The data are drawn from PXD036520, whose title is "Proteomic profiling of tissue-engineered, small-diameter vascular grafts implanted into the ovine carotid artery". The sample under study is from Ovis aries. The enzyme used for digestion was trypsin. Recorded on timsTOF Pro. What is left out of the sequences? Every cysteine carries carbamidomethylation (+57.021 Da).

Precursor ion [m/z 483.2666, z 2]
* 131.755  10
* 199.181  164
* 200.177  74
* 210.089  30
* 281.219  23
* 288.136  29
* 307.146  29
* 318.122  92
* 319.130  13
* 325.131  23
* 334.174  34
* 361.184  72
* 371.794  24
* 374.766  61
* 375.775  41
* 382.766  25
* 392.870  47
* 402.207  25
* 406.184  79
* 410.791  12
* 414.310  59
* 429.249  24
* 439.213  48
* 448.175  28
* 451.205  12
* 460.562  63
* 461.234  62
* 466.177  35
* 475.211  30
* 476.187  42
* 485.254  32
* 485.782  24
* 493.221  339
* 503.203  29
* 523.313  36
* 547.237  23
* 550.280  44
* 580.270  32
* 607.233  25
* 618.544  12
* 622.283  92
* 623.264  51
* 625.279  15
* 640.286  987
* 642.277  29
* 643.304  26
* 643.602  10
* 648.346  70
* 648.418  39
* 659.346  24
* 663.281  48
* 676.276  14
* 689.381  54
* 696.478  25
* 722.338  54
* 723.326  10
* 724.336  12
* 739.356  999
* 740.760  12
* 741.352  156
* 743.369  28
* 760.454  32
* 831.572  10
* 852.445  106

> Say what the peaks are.
199.181 = a2, 318.122 = y2-NH3, 334.174 = int. VFS, 406.184 = y3, 466.177 = int. FSAC, 475.211 = y4-H2O, 476.187 = y4-NH3, 493.221 = y4, 622.283 = y5-H2O, 623.264 = y5-NH3, 640.286 = y5, 722.338 = y6-NH3, 739.356 = y6, 852.445 = y7

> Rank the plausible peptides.
1. IIVFSACR (firm, 99%)